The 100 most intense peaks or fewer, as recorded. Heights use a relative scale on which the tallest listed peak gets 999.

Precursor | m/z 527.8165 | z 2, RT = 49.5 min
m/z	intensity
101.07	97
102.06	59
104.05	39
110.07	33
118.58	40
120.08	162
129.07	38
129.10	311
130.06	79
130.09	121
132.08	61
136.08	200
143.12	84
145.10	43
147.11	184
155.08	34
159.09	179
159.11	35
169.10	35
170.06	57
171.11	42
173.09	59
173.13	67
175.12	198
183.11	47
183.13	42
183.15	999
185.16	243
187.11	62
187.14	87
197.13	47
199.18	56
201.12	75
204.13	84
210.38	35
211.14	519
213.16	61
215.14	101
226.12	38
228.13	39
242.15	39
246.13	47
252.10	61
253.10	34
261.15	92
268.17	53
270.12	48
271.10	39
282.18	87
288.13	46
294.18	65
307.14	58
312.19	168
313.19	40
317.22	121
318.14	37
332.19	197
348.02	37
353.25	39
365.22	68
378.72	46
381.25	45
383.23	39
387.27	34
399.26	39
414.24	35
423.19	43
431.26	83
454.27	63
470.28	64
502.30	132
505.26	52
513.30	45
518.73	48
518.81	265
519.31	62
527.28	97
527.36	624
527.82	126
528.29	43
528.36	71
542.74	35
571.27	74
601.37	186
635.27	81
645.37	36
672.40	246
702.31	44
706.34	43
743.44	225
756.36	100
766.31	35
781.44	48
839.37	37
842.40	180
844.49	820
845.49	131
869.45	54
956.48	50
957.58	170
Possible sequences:
* PLTAAVAVAGGK: firm, 99%
Modifications: none; Molecular formula: C47H83N13O14; Calculated monoisotopic mass: 1053.6182 Da; Matched intensity: 58%; Bonds covered: 11 of 11; Protein: 3-phosphoshikimate 1-carboxyvinyltransferase (AXG93_93s1370, A0A176WSA0); Protein positions: 190-201; Species: Marchantia polymorpha
Labelled peaks:
internal AG-CO	101.07
internal AG	129.07
y1-H2O	129.10
y1-NH3	130.09
internal AV-CO	143.12
internal TA-CO	145.10
y1	147.11
internal TA-H2O	155.08
internal AV	171.11
internal TA	173.09
a2	183.15
y2-NH3	187.11
internal LT-CO	187.14
internal LT-H2O	197.13
y2	204.13
b2	211.14
internal LT	215.14
internal VAG	228.13
internal AAV	242.15
y3	261.15
b3-H2O	294.18
b3	312.19
internal AAVA	313.19
y4	332.19
b4-H2O	365.22
b4	383.23
y5-NH3	414.24
y5	431.26
b5	454.27
y11-H2O++	470.28
y6	502.30
prec-H2O++	518.81
prec-H2O++ M+1	519.31
prec++	527.82
y7	601.37
y8	672.40
y9	743.44
y10	844.49
y10 M+1	845.49
y11	957.58

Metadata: Biological source: Marchantia polymorpha. Conditions of this sample: run type: fraction series; material: thallus with rhizoids; pooled conditions: Tak-1, Tak-2, Mpfer-1, Mpmri-1; extract: strong cation exchange fractionation; fraction: SCX fraction 6. The enzyme used for digestion was trypsin. Acquired on Q Exactive Plus with HCD.